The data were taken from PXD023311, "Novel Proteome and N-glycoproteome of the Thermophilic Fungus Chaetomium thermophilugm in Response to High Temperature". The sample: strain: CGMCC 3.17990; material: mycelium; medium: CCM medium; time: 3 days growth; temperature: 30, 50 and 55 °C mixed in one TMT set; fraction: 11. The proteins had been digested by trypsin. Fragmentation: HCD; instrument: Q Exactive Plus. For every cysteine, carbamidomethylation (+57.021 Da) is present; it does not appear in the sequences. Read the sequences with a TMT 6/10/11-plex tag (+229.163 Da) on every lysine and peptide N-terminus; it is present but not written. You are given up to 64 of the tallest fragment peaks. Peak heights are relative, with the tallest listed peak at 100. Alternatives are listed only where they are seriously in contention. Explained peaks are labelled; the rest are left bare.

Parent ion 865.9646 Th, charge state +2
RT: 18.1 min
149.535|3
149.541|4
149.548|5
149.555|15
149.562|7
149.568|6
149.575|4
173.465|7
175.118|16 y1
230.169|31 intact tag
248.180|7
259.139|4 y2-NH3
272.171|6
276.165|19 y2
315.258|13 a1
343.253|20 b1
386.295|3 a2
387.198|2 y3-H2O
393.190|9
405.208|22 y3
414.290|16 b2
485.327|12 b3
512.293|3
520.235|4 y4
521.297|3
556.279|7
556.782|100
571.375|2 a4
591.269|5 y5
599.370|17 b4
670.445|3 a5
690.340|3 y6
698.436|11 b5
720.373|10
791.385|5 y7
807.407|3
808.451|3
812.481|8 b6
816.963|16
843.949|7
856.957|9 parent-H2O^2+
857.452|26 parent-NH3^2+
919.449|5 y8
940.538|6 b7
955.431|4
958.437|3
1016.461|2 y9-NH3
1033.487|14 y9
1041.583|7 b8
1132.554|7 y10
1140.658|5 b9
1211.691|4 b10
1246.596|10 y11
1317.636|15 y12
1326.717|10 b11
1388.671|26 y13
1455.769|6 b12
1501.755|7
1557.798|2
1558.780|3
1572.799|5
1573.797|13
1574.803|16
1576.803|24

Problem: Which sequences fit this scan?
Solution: LAANVNQTVADETR
Match confidence: 99%
Lower-ranked matches: none in contention

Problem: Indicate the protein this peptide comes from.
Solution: Triosephosphate isomerase (CTHT_0025650, G0S613, Chaetomium thermophilum), residues 194 to 207.

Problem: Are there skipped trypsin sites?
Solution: No site was missed.